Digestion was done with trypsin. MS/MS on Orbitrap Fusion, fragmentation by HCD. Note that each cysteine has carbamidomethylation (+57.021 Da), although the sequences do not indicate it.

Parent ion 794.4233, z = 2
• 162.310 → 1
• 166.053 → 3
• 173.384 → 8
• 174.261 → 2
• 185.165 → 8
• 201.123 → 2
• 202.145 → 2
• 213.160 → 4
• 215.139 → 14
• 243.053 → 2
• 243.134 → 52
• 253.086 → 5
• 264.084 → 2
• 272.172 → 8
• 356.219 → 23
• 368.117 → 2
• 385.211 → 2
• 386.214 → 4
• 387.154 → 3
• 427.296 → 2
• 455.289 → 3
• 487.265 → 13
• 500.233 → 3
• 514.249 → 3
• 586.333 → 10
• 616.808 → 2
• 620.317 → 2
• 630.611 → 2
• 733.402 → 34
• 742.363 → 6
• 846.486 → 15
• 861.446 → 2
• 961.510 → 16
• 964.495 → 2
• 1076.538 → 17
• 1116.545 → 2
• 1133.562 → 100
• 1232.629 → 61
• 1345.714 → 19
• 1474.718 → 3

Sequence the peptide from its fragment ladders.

Given a precursor m/z of 794.4233 and a charge of 2+, the neutral mass equals 1586.832 Da.

In the y series, reading runs from the C-terminus and begins at water plus a proton (19.018):
y2 272.172: +253.154 = a gap, perhaps P + R
y3 386.214: +114.042 = N
y4 487.265: +101.051 = T
y5 586.333: +99.068 = V
y6 733.402: +147.069 = F
y7 846.486: +113.084 = L/I
y8 961.510: +115.024 = D
y9 1076.538: +115.028 = D
y10 1133.562: +57.024 = G
y11 1232.629: +99.067 = V
y12 1345.714: +113.085 = L/I
Mass difference, last y ion to MH+: 242.13 = a gap, perhaps E + L/I, or K + N

The b ladder begins at 1.007 (a proton) and is read from the N-terminus:
b2 243.134: +242.127 = a gap, perhaps E + L/I, or K + N
b3 356.219: +113.085 = L/I
b4 455.289: +99.070 = V
b? 742.363: +287.074 = unidentified residues

Sequence with mass gaps: (242.127 Da)LVGDDLFVTN(253.154 Da). Any L could be I.

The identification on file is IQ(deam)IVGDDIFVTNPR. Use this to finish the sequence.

IQ(deam) accounts for the 242.127 gap (calc. 242.127).
PR accounts for the 253.154 gap (calc. 253.154).
Its calculated mass is 1586.830 Da, and the precursor gives 1586.832.

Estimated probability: 0.98
Peak assignments: 185.165 internal IV-CO | 201.123 internal VT | 213.160 internal IV | 215.139 a2 | 243.134 b2 | 272.172 y2 | 356.219 b3 | 385.211 internal IVGD | 386.214 y3 | 387.154 internal VGDD | 455.289 b4 | 487.265 y4 | 586.333 y5 | 733.402 y6 | 742.363 b7 | 846.486 y7 | 961.510 y8 | 1076.538 y9 | 1133.562 y10 | 1232.629 y11 | 1345.714 y12